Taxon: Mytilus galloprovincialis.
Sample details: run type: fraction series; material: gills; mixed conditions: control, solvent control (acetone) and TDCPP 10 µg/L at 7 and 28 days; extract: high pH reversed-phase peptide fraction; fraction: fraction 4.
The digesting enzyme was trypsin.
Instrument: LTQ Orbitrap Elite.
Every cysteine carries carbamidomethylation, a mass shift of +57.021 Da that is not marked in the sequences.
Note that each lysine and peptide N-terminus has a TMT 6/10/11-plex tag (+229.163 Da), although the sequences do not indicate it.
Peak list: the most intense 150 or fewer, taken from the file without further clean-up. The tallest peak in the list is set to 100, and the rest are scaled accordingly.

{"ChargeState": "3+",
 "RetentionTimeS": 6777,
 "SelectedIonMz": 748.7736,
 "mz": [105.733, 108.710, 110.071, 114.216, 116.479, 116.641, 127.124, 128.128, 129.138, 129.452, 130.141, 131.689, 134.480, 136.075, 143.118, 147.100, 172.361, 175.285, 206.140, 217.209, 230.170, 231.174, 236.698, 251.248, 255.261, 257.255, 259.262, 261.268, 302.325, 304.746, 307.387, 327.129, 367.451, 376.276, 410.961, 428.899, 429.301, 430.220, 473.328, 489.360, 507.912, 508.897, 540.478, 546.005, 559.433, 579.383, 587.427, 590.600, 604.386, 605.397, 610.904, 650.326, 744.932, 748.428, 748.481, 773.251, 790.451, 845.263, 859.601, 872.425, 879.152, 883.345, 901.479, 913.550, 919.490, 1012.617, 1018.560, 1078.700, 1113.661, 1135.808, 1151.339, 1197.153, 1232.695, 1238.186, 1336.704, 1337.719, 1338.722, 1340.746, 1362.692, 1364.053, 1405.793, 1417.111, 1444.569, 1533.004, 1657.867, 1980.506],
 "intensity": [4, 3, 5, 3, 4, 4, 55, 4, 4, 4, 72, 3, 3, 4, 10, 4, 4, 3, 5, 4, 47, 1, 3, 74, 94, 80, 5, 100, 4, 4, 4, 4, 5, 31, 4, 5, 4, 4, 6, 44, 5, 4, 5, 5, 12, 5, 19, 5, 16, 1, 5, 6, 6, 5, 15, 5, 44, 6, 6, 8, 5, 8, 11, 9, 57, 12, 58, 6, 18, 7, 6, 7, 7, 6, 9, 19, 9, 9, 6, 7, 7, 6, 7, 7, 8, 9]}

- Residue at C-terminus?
  The residue is lysine (K).

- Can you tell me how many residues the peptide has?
  14 amino acid residues.

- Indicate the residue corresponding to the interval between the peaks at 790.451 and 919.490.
  Peak-to-peak difference 129.039; matches glutamate (E), residue mass 129.043.

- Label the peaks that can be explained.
  reporter 130.14, y7 1018.56, y6 919.49, reporter 127.12, tag ion 230.17, y5 790.45, y2 489.36, y1 376.28, b1 587.43, b6 1113.66, y3 604.39, a1 559.43, b5 1012.62, y6-H2O 901.48, b4 913.55, y13 1657.87, y9 1232.70, int. PDN 327.13, reporter 129.14, reporter 128.13, tag ion isotope 231.17

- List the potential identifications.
  KPDNVTIVEGEDLK (99%)

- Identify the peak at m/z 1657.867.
  The peak at m/z 1657.867 comes from y13, that is, the last 13 residues (PDNVTIVEGEDLK), charge 1+.

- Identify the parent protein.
  non-specific serine/threonine protein kinase (MGAL_10B021125, A0A8B6EEP5), residues 876 to 889.